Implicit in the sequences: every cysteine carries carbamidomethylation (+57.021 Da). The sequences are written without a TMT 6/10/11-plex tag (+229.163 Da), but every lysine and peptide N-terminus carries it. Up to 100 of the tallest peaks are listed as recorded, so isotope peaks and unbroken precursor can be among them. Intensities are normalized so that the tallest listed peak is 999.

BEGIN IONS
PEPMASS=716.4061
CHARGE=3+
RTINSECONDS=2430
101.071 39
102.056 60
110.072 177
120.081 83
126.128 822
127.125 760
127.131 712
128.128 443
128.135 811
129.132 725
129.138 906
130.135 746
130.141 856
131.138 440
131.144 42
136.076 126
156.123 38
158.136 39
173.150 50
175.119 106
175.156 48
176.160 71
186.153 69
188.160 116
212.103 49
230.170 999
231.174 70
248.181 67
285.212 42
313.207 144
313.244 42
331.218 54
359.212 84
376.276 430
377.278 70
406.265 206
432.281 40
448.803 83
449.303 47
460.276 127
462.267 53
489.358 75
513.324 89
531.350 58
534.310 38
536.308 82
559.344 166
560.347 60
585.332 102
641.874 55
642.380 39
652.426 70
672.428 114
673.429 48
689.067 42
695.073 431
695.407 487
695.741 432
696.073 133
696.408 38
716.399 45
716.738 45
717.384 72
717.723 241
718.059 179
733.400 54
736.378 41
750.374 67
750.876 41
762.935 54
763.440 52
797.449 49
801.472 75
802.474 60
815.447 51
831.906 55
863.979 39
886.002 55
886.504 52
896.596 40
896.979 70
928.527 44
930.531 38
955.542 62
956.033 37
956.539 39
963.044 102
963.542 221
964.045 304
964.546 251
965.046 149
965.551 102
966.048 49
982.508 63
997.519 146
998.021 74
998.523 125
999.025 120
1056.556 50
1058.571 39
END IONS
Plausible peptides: {"M[+15.9949]FVLEQEEYKK": "75%"}
Neutral mass: 2146.196 Da
Ion assignments:
230.170  whole tag
129.138  tag reporter
130.141  tag reporter
126.128  tag reporter
128.135  tag reporter
127.125  tag reporter
130.135  tag reporter
129.132  tag reporter
127.131  tag reporter
695.407  precursor-CH4SO(3+) iso1
128.128  tag reporter
131.138  tag reporter
695.741  precursor-CH4SO(3+) iso2
695.073  precursor-CH4SO(3+)
376.276  y1
559.344  b3-CH4SO
696.073  precursor-CH4SO(3+) iso3
460.276  b2-CH4SO
136.076  imm(Y)
672.428  b4-CH4SO
513.324  y4(2+)
448.803  y3(2+)
120.081  imm(F)
801.472  b5-CH4SO
377.278  y1 iso1
231.174  whole tag iso1
102.056  imm(E)
802.474  b5-CH4SO iso1
560.347  b3-CH4SO iso1
886.002  y10(2+)
641.874  y6(2+)
762.935  y8(2+)
763.440  y8(2+) iso1
886.504  y10(2+) iso1
673.429  b4-CH4SO iso1
449.303  y3(2+) iso1
131.144  tag reporter
896.596  y3
642.380  y6(2+) iso1
101.071  imm(Q)
1058.571  b7-CH4SO

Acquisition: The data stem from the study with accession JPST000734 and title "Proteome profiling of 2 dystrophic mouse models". Organism: Mus musculus. The sample: strain: C57BL/6 background; material: tibialis anterior muscle; health: mixed: healthy and Duchenne muscular dystrophy models; multiplexed genotypes: wild type, mdx, mdx52 (3 mice each); fraction: IEF fraction 68. Protease for the digest: trypsin. The peptide ions were fragmented by HCD; the mass spectrometer was Q Exactive.